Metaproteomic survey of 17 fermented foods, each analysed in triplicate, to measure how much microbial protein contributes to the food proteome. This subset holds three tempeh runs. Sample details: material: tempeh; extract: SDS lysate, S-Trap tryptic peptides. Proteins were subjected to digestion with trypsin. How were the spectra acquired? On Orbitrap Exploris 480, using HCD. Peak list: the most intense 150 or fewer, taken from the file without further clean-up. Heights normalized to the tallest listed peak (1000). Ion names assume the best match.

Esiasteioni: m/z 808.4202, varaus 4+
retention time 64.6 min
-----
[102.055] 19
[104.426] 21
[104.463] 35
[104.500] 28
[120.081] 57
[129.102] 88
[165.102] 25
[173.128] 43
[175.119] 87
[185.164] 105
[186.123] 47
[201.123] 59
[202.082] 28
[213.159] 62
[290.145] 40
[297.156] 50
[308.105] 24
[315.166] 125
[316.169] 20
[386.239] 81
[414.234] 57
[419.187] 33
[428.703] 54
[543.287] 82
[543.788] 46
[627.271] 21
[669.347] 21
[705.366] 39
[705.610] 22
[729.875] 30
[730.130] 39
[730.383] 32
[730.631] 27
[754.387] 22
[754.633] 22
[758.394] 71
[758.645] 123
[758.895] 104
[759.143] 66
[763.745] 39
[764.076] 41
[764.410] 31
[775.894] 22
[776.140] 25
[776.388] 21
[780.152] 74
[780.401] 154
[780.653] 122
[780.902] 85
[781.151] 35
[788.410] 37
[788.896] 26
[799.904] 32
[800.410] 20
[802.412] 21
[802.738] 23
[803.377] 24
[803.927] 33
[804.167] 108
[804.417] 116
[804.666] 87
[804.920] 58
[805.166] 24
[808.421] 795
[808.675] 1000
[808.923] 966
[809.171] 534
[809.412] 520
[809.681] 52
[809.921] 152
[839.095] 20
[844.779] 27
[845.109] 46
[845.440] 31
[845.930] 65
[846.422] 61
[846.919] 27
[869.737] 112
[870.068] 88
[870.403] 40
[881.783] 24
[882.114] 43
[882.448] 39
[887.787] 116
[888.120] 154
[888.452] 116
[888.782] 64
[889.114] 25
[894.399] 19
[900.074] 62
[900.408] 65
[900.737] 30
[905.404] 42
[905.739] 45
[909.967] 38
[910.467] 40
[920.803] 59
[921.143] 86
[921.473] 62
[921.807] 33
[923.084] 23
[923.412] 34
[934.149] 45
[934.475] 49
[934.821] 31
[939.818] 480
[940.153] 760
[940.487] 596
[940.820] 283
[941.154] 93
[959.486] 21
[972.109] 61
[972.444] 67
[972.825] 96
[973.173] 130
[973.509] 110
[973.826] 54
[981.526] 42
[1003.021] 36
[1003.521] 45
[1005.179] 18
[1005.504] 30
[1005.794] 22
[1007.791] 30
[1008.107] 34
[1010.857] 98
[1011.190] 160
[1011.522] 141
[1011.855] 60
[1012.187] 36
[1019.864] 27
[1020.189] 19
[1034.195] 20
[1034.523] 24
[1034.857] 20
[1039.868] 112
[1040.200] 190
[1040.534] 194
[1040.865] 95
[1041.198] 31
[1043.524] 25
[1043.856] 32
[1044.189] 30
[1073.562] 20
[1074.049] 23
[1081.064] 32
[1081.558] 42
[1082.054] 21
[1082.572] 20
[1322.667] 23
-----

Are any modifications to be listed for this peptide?
The answer is no.

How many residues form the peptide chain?
Peptide length = 29 residues.

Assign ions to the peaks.
y1 = 175.119; y2 = 290.145; y3 = 419.187; y9^2 = 543.287; y13^2 = 788.410; y14^2 = 845.930; y17^2 = 1003.021; y19^2 = 1081.064; y20^3 = 763.745; y22^3 = 844.779; y23^3 = 887.787; y24^3 = 920.803; y25^3 = 939.818; y26^3 = 972.825; y27^3 = 1010.857; y27^4 = 758.394; y28^3 = 1039.868; y28^4 = 780.152; b2 = 201.123; b3 = 315.166; b4 = 414.234; b17^2 = 909.967; b20^2 = 1073.562; y23-NH3^2 = 1322.667; b3-H2O = 297.156; a2 = 173.128; a4 = 386.239; p-H2O^4 = 803.927; p-NH3^4 = 804.167; p^4 = 808.421; int LV-CO = 185.164; int KG = 186.123; int SN = 202.082; int LV = 213.159; immonium E = 102.055; b3 M+1 = 316.169; y9^2 M+1 = 543.788; y27^4 M+1 = 758.645; y27^4 M+2 = 758.895; y27^4 M+3 = 759.143; y20^3 M+1 = 764.076; y20^3 M+2 = 764.410; y28^4 M+1 = 780.401; y28^4 M+2 = 780.653; y28^4 M+3 = 780.902; p-NH3^4 M+1 = 804.417; p-NH3^4 M+2 = 804.666; p-NH3^4 M+3 = 804.920; p^4 M+1 = 808.675; p^4 M+2 = 808.923; p^4 M+3 = 809.171; y22^3 M+1 = 845.109; y22^3 M+2 = 845.440; y23^3 M+1 = 888.120; y23^3 M+2 = 888.452; y23^3 M+3 = 888.782; b17^2 M+1 = 910.467; y24^3 M+1 = 921.143; y24^3 M+2 = 921.473; y24^3 M+3 = 921.807; y25^3 M+1 = 940.153; y25^3 M+2 = 940.487; y25^3 M+3 = 940.820; y17^2 M+1 = 1003.521; y27^3 M+1 = 1011.190; y27^3 M+2 = 1011.522; y27^3 M+3 = 1011.855; y28^3 M+1 = 1040.200; y28^3 M+2 = 1040.534; y28^3 M+3 = 1040.865; y19^2 M+1 = 1081.558; y19^2 M+2 = 1082.054

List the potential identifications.
ISNVGVEQDKGVSVKDYLVDKLRPGDEDR
P(correct): 0.99
Alternatives: none in contention